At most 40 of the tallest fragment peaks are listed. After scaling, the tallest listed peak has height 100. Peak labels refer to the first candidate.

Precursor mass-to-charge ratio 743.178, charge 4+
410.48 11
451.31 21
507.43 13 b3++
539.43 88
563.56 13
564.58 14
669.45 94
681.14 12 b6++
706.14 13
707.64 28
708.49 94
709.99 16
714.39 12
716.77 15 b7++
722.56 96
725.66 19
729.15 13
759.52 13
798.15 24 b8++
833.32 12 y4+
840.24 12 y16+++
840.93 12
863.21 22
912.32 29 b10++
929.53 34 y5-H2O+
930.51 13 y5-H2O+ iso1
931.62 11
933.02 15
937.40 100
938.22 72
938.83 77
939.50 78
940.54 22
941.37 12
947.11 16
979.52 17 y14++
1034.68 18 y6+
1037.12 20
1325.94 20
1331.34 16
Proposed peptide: [TMTpro]-FK[TMTpro]EISFAYEVLSNPEK[TMTpro]R
How sure: confident
Calculated monoisotopic mass: 2968.6844 Da
Matched intensity: 16%
Source protein: DnaJ homolog subfamily A member 2 (DNAJA2, O60884)
Protein positions: 47-63
Species: Homo sapiens
Stretches of unproven order: K2-E3, I4-F6, E9-V10, S12-N13, P14-R17

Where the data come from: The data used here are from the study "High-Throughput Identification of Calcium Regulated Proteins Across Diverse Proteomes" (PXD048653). This sample is of Homo sapiens origin. Conditions of this sample: strain: HEK293T; material: cell lysate, soluble fraction after heating; treatment: thermal gradient 42-62 °C (PISA); fraction: 3. Enzyme: trypsin. Instrument used: Orbitrap Eclipse. Fragmentation used: CID. Fragment masses are of low resolution, good to about 0.5 m/z.